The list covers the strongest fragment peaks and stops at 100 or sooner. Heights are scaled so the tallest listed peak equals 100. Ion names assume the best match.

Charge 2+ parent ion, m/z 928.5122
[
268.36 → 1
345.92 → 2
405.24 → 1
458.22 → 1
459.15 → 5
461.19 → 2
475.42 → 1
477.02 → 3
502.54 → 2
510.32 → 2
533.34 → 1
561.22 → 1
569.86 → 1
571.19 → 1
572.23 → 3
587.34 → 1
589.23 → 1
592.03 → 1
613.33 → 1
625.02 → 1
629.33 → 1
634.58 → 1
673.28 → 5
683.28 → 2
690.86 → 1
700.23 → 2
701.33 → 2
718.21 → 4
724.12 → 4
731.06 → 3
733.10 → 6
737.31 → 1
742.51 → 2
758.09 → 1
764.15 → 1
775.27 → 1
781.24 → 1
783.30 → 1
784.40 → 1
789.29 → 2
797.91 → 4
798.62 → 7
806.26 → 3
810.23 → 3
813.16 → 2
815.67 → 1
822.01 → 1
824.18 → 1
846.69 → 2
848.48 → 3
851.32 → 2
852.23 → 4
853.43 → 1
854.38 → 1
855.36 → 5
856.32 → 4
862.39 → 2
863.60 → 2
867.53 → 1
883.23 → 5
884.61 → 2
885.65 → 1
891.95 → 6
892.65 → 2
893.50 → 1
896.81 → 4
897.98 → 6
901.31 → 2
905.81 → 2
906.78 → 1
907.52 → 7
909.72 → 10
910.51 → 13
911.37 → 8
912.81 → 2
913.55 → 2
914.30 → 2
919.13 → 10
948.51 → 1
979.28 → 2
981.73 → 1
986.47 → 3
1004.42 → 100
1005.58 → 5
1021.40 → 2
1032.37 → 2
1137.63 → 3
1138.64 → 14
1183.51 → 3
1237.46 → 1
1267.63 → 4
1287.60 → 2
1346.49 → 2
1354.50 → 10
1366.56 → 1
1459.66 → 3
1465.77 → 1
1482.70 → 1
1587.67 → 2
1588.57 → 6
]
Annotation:
* 673.28 = y5
* 810.23 = y6
* 907.52 = y7
* 1004.42 = y8
* 1138.64 = y9
* 1267.63 = y10
* 1354.50 = y11
* 798.62 = y13(2+)
* 718.21 = b6
* 852.23 = b7
* 1183.51 = b10
* 1346.49 = b11
* 1459.66 = b12
* 1588.57 = b13
* 986.47 = y8-H2O
* 572.23 = b5-NH3
* 700.23 = b6-H2O
* 919.13 = parent-H2O(2+)
* 853.43 = b7 M+1
* 1005.58 = y8 M+1
Peptide: FIIQSEK[Label:13C(6)]PPHYLESR[Label:13C(6)]
Chance of being right: 0.99
Also possible: none found
Mods: a heavy SILAC label on K7 and a heavy SILAC label on R15
Molecular formula: C73[13C]12H130N22O24
Intensity explained: 52%
Bonds covered: 11 of 14
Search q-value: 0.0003
Source protein: Insulin-degrading enzyme (Ide, Q9JHR7)
Location: 848-862
Organism: Mus musculus
Measured neutral mass: 1855.010 Da

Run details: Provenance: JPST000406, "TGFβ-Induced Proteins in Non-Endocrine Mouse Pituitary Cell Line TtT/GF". The sample was sourced from Mus musculus. Sample conditions: strain: TtT/GF; material: cultured cells; silac mix: vehicle (light) and SB431542 TGFβ receptor I inhibitor (heavy); fraction: fraction 14. Proteins were digested with trypsin. Spectra were acquired on LTQ Orbitrap. Fragments were measured at unit resolution, so match them within 0.5 m/z.